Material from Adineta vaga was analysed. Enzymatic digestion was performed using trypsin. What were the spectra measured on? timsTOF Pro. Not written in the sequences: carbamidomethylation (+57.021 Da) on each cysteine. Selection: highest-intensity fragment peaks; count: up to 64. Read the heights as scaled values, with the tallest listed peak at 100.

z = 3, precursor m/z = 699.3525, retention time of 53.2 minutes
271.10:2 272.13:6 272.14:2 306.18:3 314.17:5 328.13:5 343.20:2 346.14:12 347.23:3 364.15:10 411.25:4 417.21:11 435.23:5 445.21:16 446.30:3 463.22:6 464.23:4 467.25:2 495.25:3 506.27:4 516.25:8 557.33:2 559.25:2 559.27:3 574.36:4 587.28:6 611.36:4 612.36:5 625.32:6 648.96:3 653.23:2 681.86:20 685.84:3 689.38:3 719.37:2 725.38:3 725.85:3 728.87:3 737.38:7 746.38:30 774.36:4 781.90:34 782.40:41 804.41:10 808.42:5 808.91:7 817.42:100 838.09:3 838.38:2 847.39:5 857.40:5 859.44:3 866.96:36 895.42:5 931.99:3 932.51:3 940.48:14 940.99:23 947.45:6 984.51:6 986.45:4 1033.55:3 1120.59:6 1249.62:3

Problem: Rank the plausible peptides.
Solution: ESFVAAEIESTKDDQVTVK, firm

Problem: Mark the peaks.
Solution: 272.13 int AAE; 346.14 b3-H2O; 347.23 y3; 364.15 b3; 435.23 a4; 445.21 b4-H2O; 446.30 y4; 463.22 b4; 516.25 b5-H2O; 557.33 y5-NH3; 574.36 y5; 587.28 b6-H2O; 625.32 y11²⁺; 681.86 y12²⁺; 689.38 y6; 737.38 y13-H2O²⁺; 746.38 y13²⁺; 781.90 y14²⁺; 782.40 y14²⁺+i; 804.41 y7; 808.42 y15-H2O²⁺; 808.91 y15-NH3²⁺; 817.42 y15²⁺; 866.96 y16²⁺; 932.51 y8; 940.48 y17²⁺; 940.99 y17²⁺+i; 1033.55 y9; 1120.59 y10; 1249.62 y11

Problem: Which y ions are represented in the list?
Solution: y3, y4, y5, y6, y7, y8, y9, y10, y11, y12, y13, y14, y15, y16 and y17.

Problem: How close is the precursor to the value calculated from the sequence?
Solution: +1.7 ppm, based on a calculated m/z of 699.3513.

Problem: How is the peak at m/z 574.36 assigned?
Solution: m/z: 574.36 | Ion: y5 | Description: the last 5 residues (QVTVK), charge 1+